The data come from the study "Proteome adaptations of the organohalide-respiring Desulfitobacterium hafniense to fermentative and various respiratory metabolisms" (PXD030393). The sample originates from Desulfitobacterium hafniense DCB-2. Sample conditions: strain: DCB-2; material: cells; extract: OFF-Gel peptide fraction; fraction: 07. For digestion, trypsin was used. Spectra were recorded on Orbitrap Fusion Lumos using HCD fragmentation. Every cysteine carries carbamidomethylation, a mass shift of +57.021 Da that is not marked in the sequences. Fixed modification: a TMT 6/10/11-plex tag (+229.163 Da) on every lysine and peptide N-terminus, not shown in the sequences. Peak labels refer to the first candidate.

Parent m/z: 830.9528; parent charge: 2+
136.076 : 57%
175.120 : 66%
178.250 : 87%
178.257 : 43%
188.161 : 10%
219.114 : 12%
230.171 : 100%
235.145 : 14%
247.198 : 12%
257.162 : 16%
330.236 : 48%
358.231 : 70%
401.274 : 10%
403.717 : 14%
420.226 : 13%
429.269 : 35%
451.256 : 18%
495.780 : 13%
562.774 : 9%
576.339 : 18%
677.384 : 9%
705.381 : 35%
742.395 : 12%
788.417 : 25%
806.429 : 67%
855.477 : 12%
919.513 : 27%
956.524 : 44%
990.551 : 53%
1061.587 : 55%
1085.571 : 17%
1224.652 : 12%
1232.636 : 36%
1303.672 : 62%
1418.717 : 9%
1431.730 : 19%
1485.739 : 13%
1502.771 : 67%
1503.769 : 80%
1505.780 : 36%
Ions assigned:
175.120	y1 +R
742.395	y6
855.477	y7 +L
956.524	y8 +T
1085.571	y9 +E
1232.636	y10 +F
1303.672	y11 +A
358.231	b1 +Q
429.269	b2 +A
576.339	b3 +F
705.381	b4 +E
806.429	b5 +T
919.513	b6 +L
990.551	b7 +A
1061.587	b8 +A
1224.652	b9 +Y
257.162	y2-NH3
420.226	y3-NH3
788.417	b5-H2O
330.236	a1
401.274	a2
677.384	a4
219.114	internal AF
136.076	Imm-Y
230.171	cleaved tag
Suggested sequence: QAFETLAAYYVR
Confidence in the match: very strong
Modified residues: only the fixed ones
Calculated monoisotopic mass: 1659.8823 Da
Mass error: +5.2 ppm
Protein's organism: Desulfitobacterium hafniense
Stretches of unproven order: Y10-V11